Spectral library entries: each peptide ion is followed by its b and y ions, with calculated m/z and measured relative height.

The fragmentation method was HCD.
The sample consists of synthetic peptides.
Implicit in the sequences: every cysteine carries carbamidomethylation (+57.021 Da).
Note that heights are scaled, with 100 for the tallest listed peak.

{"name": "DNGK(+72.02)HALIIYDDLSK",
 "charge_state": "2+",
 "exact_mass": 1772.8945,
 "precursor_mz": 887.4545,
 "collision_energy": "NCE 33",
 "peak_list": [[147.113,38,"y1"],[230.077,17,"b2"],[234.145,96,"y2"],[287.099,14,"b3"],[347.229,42,"y3"],[404.701,1,"b7^2+"],[461.243,3,"b8^2+"],[462.256,48,"y4"],[487.215,20,"b4"],[517.785,3,"b9^2+"],[577.283,32,"y5"],[599.317,1,"b10^2+"],[624.274,61,"b5"],[644.351,32,"y11^2+"],[656.830,1,"b11^2+"],[695.311,85,"b6"],[714.344,2,"b12^2+"],[740.346,59,"y6"],[744.409,5,"y12^2+"],[772.920,12,"y13^2+"],[808.395,95,"b7"],[829.941,20,"y14^2+"],[853.430,63,"y7"],[921.479,100,"b8"],[966.514,50,"y8"],[1034.563,58,"b9"],[1079.598,60,"y9"],[1150.635,75,"y10"],[1197.626,12,"b10"],[1287.694,64,"y11"],[1312.653,16,"b11"],[1427.680,43,"b12"],[1487.810,2,"y12"],[1540.764,11,"b13"],[1544.832,2,"y13"],[1627.796,4,"b14"]]}

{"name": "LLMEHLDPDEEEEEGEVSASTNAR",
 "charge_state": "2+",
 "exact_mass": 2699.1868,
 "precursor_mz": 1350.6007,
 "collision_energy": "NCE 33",
 "peak_list": [[175.119,27,"y1"],[227.175,12,"b2"],[246.156,37,"y2"],[624.317,55,"b5"],[737.401,42,"b6"],[852.428,100,"b7"],[991.480,20,"y10"],[1107.475,16,"y20^2+"],[1249.566,26,"y12"],[1848.773,76,"y17"]]}

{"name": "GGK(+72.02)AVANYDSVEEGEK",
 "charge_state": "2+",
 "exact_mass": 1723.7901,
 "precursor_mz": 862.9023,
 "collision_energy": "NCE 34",
 "peak_list": [[115.050,6,"b2"],[147.113,24,"y1"],[315.166,100,"b3"],[333.177,14,"y3"],[386.203,42,"b4"],[462.219,16,"y4"],[591.262,18,"y5"],[690.330,9,"y6"],[777.362,16,"y7"],[892.389,19,"y8"],[1055.453,19,"y9"],[1169.496,29,"y10"],[1240.533,55,"y11"],[1339.601,18,"y12"],[1410.638,18,"y13"]]}

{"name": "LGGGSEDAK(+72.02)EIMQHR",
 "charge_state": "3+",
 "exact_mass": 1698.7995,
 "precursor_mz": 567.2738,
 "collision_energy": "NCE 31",
 "peak_list": [[156.593,4,"y2^2+"],[171.113,55,"b2"],[175.119,100,"y1"],[228.134,21,"b3"],[285.156,4,"b4"],[286.142,2,"y4^2+"],[312.178,48,"y2"],[342.684,4,"y5^2+"],[372.188,2,"b5"],[407.205,2,"y6^2+"],[440.236,48,"y3"],[501.230,3,"b6"],[507.263,15,"y7^2+"],[542.782,14,"y8^2+"],[565.272,2,"b11^2+"],[571.277,81,"y4"],[600.296,30,"y9^2+"],[616.257,6,"b7"],[664.817,18,"y10^2+"],[684.361,65,"y5"],[708.333,10,"y11^2+"],[736.844,9,"y12^2+"],[763.351,4,"b14^2+"],[765.354,17,"y13^2+"],[793.865,86,"y14^2+"],[813.404,70,"y6"],[887.411,1,"b9"],[1013.520,39,"y7"],[1016.453,7,"b10"],[1084.557,17,"y8"],[1199.584,4,"y9"],[1328.626,8,"y10"]]}

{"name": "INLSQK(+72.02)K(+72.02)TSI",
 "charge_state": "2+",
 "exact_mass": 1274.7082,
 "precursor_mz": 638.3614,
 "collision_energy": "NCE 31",
 "peak_list": [[132.102,38,"y1"],[219.134,89,"y2"],[228.134,100,"b2"],[320.182,18,"y3"],[341.218,21,"b3"],[378.716,2,"b6^2+"],[428.250,11,"b4"],[478.774,3,"b7^2+"],[520.298,13,"y4"],[529.298,18,"b8^2+"],[556.309,8,"b5"],[572.814,1,"b9^2+"],[720.414,6,"y5"],[756.425,25,"b6"],[848.472,1,"y6"],[935.504,2,"y7"],[956.541,7,"b7"],[1057.589,3,"b8"],[1144.621,1,"b9"],[1162.631,1,"y9"]]}

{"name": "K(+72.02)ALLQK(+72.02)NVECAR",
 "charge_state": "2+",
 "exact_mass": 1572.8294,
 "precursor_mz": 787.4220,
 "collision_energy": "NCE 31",
 "peak_list": [[175.119,47,"y1"],[246.156,10,"y2"],[272.160,82,"b2"],[385.245,100,"b3"],[498.329,11,"b4"],[595.303,5,"y9^2+"],[626.387,11,"b5"],[664.848,1,"b10^2+"],[748.341,2,"y6"],[1039.615,2,"b8"],[1076.515,1,"y8"],[1189.599,1,"y9"]]}